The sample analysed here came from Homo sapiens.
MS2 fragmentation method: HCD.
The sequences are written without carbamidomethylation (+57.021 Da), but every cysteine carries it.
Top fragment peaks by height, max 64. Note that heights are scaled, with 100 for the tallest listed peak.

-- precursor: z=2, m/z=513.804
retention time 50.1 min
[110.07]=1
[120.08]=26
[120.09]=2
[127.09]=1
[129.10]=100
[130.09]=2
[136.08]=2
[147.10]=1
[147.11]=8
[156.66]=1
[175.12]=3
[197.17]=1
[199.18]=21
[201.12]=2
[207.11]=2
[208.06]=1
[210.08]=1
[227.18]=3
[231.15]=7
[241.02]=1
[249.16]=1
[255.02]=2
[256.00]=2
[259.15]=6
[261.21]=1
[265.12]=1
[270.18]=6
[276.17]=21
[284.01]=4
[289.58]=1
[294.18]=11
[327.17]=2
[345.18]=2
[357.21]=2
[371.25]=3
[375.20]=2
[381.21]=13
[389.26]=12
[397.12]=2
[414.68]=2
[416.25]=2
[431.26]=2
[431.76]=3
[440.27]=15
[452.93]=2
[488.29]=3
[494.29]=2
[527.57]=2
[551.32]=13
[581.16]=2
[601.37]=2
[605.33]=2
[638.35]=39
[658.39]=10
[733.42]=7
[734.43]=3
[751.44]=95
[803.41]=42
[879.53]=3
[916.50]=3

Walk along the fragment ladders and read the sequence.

Precursor m/z 513.804, charge 2+, neutral mass 1025.593 Da.

y-ion series, C-terminus onward, starting at 19.018 (water plus a proton):
y1 147.11: +128.09 = K
y2 294.18: +147.07 = F
y3 381.21: +87.03 = S
y5 551.32: +170.11 = a gap that may be A + V, or G + L/I (this step gives no order)
y6 638.35: +87.03 = S
y7 751.44: +113.09 = L/I
y8 879.53: +128.09 = K
Beyond the last y ion, up to the whole peptide (MH+): 147.07 = F

Beginning at a proton (1.007), read the b ions from the N-terminus:
b2 276.17: +275.16 = a gap that may be F + K (this step gives no order)
b3 389.26: +113.09 = L/I
b ion 733.42: +344.16 = a stretch of undetermined residues
The last b ion falls 275.17 short of MH+ minus water, which corresponds to a gap that may be F + K (this step gives no order)

The steps fix FKLS[gap 170.11]SFK, where a mass stands for residues that they leave open. Any L could be I.

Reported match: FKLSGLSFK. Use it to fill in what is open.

170.11 Da is GL, whose residues add up to 170.106.
The peptide's calculated mass is 1025.591 Da.

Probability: 0.99
Marked peaks: y1-18 = 129.10 | y7 = 751.44 | y6 = 638.35 | imm F = 120.08 | b2 = 276.17 | y8(2+) = 440.27 | y5 = 551.32 | y3 = 381.21 | b3 = 389.26 | y2 = 294.18 | y1 = 147.11 | b7 = 733.42 | b2-17 = 259.15 | y8 = 879.53 | b3-18 = 371.25 | y8-17(2+) = 431.76 | y1-17 = 130.09 | int. SGLS = 345.18 | int. LS = 201.12 | y8-18(2+) = 431.26